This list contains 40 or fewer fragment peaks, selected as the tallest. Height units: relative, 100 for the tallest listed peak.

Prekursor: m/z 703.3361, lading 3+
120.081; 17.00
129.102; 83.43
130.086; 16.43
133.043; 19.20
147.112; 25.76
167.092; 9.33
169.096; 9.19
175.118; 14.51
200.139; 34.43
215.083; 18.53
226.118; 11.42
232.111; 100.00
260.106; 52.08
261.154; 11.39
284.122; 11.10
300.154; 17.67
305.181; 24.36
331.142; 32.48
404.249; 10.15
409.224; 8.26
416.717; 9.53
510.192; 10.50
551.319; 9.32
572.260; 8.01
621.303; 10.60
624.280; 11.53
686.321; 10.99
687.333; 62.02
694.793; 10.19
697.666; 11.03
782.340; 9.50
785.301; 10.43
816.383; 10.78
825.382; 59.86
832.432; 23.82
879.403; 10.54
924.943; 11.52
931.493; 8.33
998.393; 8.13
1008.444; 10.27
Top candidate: C[+57.0215]VAKPGESC[+57.0215]STVSH[+57.0215]FVGTK, 0.75; else another sequence or form, 0.25
Fragment assignments: y1 at 147.112 | y3 at 305.181 | y4 at 404.249 | y5 at 551.319 | y7 at 832.432 | y7 2+ at 416.717 | y8 at 931.493 | y15 2+ at 825.382 | y17 2+ at 924.943 | b2 at 260.106 | b3 at 331.142 | y1-H2O at 129.102 | y1-NH3 at 130.086 | y15-H2O 2+ at 816.383 | a1 at 133.043 | a2 at 232.111 | int(AK) at 200.139 | int(PGE) at 284.122 | immonium F at 120.081

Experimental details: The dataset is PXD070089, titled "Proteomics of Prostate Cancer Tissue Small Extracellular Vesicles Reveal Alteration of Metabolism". Sample from Mus musculus. Sample conditions: material: prostate tissue small extracellular vesicles; extract: ultracentrifugation with iodixanol density cushion. The proteins were cleaved with trypsin. The peptide ions were fragmented by HCD; the mass spectrometer was Q Exactive HF.